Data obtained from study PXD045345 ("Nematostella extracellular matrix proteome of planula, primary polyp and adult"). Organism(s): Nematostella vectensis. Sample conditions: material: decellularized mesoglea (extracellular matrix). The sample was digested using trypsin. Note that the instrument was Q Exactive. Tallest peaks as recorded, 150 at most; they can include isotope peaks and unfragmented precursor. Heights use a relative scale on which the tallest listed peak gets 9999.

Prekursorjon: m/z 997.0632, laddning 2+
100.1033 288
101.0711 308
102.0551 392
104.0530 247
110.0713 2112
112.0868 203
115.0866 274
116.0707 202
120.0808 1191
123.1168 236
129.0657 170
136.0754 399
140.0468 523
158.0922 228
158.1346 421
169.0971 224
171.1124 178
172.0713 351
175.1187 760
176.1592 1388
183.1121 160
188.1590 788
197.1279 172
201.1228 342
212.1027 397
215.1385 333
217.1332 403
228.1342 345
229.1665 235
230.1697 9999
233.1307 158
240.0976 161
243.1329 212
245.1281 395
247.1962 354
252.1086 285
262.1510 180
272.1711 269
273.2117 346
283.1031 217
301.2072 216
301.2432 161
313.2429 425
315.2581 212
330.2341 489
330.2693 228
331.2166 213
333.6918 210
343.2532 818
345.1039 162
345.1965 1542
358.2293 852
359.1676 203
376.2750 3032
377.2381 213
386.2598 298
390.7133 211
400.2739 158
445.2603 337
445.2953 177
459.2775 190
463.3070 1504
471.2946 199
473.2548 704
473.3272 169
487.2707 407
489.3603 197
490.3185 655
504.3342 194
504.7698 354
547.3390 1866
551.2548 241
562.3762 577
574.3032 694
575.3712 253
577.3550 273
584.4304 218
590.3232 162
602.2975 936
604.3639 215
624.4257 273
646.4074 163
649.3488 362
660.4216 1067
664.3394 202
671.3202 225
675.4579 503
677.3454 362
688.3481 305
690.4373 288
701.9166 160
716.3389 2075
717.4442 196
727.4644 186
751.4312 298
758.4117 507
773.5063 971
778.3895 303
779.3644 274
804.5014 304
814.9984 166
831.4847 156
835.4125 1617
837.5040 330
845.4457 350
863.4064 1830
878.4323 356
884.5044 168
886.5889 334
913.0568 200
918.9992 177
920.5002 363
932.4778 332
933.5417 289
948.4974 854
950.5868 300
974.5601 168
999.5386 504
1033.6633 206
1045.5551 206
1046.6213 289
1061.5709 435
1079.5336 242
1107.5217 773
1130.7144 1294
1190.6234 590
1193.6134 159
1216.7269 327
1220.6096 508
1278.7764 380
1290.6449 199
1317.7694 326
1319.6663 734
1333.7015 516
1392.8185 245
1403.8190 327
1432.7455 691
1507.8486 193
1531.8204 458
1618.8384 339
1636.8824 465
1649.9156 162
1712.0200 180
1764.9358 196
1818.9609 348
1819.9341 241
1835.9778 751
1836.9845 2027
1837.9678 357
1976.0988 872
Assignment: (+229.16)-DQENFPFILLGNK(+229.16) (very strong, 99%)
Molecular formula: C87[13C]8H147N19[15N]2O25
Calculated monoisotopic mass: 1992.1086 Da
Error: +1.6 ppm
Share of listed intensity explained: 43%
Cleavages seen: 12 of 12
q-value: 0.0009
Organism: Nematostella vectensis
Measured neutral mass: 1992.112 Da
Order not fixed by the main ion series: none
Fragment ions:
mz,ion
101.07,immonium Q
102.06,immonium E
120.08,immonium F
230.17,whole tag
345.20,b1+
359.17,NFP internal
376.28,y1+
445.26,a2+
471.29,PFIL internal
473.25,b2+
490.32,y2+
547.34,y3+
574.30,a3+
602.30,b3+
660.42,y4+
688.35,a4+
716.34,b4+
773.51,y5+
835.41,a5+
863.41,b5+
886.59,y6+
1033.66,y7+
1079.53,a7+
1107.52,b7+
1130.71,y8+
1220.61,b8+
1333.70,b9+